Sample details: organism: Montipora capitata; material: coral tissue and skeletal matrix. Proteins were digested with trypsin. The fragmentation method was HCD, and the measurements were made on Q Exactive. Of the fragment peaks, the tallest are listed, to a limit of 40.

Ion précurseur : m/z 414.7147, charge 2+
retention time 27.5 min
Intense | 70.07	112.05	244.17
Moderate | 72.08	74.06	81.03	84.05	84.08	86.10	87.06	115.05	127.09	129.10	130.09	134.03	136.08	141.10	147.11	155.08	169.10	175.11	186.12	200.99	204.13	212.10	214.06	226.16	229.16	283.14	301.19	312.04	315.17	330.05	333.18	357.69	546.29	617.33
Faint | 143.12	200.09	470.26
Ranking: {"GGPANVEGK": 0.99}
Formula: C34H57N11O13
Error: +1.3 ppm
Bond coverage: 6 of 8
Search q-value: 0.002
Neutral mass: 827.415 Da
Residues the ladder does not order: N5-V6
Matched peaks: 70.07 -> imm P | 72.08 -> imm V | 84.05 -> imm E-H2O | 84.08 -> imm K-NH3 | 87.06 -> a2 | 115.05 -> b2 | 129.10 -> y1-H2O | 130.09 -> y1-NH3 | 147.11 -> y1 | 186.12 -> y2-H2O | 204.13 -> y2 | 212.10 -> b3 | 283.14 -> b4 | 315.17 -> y3-H2O | 333.18 -> y3 | 357.69 -> y7++ | 546.29 -> y5 | 617.33 -> y6